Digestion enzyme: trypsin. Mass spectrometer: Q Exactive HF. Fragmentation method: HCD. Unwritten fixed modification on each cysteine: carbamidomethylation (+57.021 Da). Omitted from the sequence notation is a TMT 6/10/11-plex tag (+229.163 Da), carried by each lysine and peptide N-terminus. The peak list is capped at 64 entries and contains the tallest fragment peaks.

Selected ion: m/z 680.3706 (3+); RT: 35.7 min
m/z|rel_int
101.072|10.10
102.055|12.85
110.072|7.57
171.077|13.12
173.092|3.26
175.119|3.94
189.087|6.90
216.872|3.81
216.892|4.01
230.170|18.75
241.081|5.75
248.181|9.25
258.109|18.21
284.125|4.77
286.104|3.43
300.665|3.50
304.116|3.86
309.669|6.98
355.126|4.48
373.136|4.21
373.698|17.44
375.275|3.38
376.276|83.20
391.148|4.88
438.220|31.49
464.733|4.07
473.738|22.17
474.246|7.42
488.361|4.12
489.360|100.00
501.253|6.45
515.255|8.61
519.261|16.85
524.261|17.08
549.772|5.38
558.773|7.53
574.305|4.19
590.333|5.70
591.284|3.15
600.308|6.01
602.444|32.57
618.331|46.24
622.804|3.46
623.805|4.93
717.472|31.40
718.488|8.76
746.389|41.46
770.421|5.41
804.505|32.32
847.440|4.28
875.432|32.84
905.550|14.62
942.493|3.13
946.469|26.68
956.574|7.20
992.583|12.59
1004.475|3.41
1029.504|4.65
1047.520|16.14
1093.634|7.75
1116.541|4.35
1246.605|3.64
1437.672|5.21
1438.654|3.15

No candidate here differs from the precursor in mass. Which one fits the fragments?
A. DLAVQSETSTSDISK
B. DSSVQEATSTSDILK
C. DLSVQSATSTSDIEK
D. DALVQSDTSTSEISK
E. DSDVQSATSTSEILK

Answer B: DSSVQEATSTSDILK. Compare the matched b and y ions: 1 for A, 14 for B, 1 for C, 1 for D and 4 for E.

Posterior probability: 99%
Fragment annotation:
- 101.072: immonium Q
- 102.055: immonium E
- 171.077: internal TS-H2O
- 173.092: internal AT
- 189.087: internal TS
- 230.170: intact tag
- 258.109: internal QE
- 286.104: internal TSD-H2O
- 304.116: internal TSD
- 376.276: y1
- 391.148: internal STSD
- 489.360: y2
- 501.253: b3-H2O
- 519.261: b3
- 590.333: a4
- 602.444: y3
- 618.331: b4
- 717.472: y4
- 746.389: b5
- 804.505: y5
- 847.440: a6
- 875.432: b6
- 905.550: y6
- 946.469: b7
- 992.583: y7
- 1029.504: b8-H2O
- 1047.520: b8
- 1093.634: y8
- 1116.541: b9-H2O